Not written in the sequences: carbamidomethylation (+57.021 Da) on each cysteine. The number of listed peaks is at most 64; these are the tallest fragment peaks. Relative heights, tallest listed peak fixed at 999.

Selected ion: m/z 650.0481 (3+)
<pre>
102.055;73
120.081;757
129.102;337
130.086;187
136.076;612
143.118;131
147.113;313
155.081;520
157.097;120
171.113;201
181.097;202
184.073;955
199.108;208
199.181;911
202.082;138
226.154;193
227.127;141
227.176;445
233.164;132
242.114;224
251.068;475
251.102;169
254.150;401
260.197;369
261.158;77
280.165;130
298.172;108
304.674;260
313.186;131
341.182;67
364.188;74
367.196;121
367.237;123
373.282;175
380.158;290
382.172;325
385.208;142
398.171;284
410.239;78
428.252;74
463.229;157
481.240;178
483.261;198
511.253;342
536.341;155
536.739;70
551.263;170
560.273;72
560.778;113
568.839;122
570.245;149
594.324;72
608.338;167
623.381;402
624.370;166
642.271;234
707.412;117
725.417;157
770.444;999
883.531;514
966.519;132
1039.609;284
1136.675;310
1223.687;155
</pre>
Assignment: IISNPTVSPGVIFSYILK
Reliability: probable
PTMs: none
Explained intensity: 76%
Bond coverage: 13 of 17
Precursor neutral mass: 1947.122 Da
Order not fixed by the main ion series: S3-N4, P5-V7
Fragment ions: F immonium (120.081) | y1-H2O (129.102) | y1-NH3 (130.086) | Y immonium (136.076) | y1 (147.113) | int PG (155.081) | int GV (157.097) | int PT-CO (171.113) | int PT-H2O (181.097) | int SN-H2O (184.073) | int PT (199.108) | a2 (199.181) | int SN (202.082) | b2 (227.176) | int IF-CO (233.164) | int SPG (242.114) | int SY (251.102) | int PGV (254.150) | y2 (260.197) | int IF (261.158) | int VSPG (341.182) | int SYI (364.188) | y3 (373.282) | int FSY-H2O (380.158) | int PTVS (385.208) | int FSY (398.171) | b4-H2O (410.239) | b4 (428.252) | int IFSY (511.253) | y4 (536.341) | y10++ (568.839) | b6-H2O (608.338) | y5 (623.381) | b7-H2O (707.412) | b7 (725.417) | y6 (770.444) | y7 (883.531) | b10 (966.519) | y9 (1039.609) | y10 (1136.675) | y11 (1223.687)

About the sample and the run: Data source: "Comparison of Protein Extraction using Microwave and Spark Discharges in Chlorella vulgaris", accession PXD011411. The sample comes from Chlorella vulgaris. Sample conditions: material: whole cells; treatment: spark discharge; extract: pellet; time: directly processed. Enzymatic digestion was performed using trypsin. Fragmentation was carried out by HCD, with Q Exactive as the instrument.